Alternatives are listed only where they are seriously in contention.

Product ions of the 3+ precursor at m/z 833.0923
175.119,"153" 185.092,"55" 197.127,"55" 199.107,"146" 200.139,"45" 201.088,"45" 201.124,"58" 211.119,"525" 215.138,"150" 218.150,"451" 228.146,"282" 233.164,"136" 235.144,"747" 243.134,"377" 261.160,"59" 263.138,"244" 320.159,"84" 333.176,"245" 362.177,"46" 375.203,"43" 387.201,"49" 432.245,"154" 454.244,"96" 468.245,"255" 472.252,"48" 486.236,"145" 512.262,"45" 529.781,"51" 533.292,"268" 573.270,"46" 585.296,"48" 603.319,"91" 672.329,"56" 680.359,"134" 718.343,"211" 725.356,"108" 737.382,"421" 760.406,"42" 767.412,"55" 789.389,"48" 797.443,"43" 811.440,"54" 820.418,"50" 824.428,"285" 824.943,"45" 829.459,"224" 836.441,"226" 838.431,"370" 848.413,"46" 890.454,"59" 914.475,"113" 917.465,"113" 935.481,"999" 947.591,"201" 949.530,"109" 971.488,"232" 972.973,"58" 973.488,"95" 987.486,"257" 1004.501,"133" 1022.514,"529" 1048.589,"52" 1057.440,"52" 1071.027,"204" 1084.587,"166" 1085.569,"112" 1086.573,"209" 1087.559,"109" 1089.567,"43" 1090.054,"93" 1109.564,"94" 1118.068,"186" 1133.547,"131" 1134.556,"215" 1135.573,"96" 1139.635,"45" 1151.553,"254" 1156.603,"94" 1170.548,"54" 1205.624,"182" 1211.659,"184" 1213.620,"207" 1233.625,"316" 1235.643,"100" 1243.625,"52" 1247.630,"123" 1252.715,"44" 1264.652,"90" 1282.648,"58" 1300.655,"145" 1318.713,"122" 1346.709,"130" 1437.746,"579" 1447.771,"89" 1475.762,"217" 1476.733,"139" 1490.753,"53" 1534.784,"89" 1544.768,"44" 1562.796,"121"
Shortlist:
1. VYGPGLERDVFLESPTGFTVDAK (prob. 99%)
Mods: none | Calculated monoisotopic mass: 2496.2537 Da | Explained intensity: 54% | Bonds covered: 14 of 22 | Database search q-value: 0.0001 | Protein's organism: Dreissena polymorpha | Order not shown by the fragments: V1-Y2, P4-D9, V10-F11, A22-K23
Ion assignments:
ion	m/z
y2	218.150
y3	333.176
y4	432.245
y5	533.292
y6	680.359
y7	737.382
y8	838.431
y9	935.481
y9 2+	468.245
y10	1022.514
y11	1151.553
y12	1264.652
y20 2+	1089.567
y21 2+	1118.068
b2	263.138
b3	320.159
b9	987.486
b11	1233.625
b12	1346.709
b13	1475.762
b14	1562.796
y2-H2O	200.139
y2-NH3	201.124
y8-H2O	820.418
y9-H2O	917.465
y10-H2O	1004.501
y11-H2O	1133.547
y21-NH3 2+	1109.564
b14-H2O	1544.768
a2	235.144
a11	1205.624
a12	1318.713
a14	1534.784
int SP	185.092
int PT	199.107
int LE-CO	215.138
int FL-CO	233.164
int LE	243.134
int FL	261.160

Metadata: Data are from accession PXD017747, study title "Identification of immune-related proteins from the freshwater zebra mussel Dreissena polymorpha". Species: Dreissena polymorpha. Proteins were proteolysed with trypsin. Spectrometer: Q Exactive HF.